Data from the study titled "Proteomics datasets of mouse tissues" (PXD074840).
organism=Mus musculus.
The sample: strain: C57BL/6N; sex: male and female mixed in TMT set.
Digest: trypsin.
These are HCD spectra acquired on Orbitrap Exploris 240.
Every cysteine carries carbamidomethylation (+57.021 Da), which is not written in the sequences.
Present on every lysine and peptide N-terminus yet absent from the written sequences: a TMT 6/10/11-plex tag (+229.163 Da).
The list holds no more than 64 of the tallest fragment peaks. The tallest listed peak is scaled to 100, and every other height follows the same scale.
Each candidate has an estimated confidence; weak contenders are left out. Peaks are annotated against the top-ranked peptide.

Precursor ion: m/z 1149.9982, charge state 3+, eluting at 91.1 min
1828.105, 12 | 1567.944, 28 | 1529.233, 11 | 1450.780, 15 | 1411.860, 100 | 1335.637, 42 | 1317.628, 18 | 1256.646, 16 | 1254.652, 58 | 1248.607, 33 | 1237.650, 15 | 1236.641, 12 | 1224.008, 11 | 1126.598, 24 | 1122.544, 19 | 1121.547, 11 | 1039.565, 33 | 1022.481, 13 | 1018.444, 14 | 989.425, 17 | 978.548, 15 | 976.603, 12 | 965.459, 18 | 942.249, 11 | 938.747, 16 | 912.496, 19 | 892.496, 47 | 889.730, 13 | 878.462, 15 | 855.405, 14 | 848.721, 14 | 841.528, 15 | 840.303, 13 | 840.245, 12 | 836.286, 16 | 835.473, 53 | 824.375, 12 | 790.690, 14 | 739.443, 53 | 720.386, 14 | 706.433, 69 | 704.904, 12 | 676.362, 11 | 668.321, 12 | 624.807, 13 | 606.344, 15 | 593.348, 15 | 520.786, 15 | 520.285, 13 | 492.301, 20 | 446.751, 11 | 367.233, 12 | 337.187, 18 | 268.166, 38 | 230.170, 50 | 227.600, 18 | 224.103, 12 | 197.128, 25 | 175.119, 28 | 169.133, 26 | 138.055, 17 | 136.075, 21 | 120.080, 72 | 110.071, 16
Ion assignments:
175.119 y1 +R
739.443 y7
1411.860 y11
1567.944 y13 +GV
1828.105 y15 +FL
492.301 b2 +YV
593.348 b3 +T
706.433 b4 +L
835.473 b5 +E
892.496 b6 +G
1039.565 b7 +F
1126.598 b8 +S
1254.652 b9 +Q
1450.780 b11 +PV
1236.641 b9-H2O
169.133 internal PV-CO
197.128 internal PV
268.166 internal PVA
367.233 internal PVAV
120.080 Imm-F
136.075 Imm-Y
230.170 intact tag
1237.650 b9-H2O M+1
Candidate sequences:
1) YVTLEGFSQPVAVFLGVPFAKPPLGSLR - 99%
Elemental formula: C160[13C]8H261N35[15N]2O40
Monoisotopic mass: 3446.9736 Da
Error: -0.2 ppm
Bonds covered: 14 of 27
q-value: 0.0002
Protein: Liver carboxylesterase 1 (Ces1, Q8VCC2)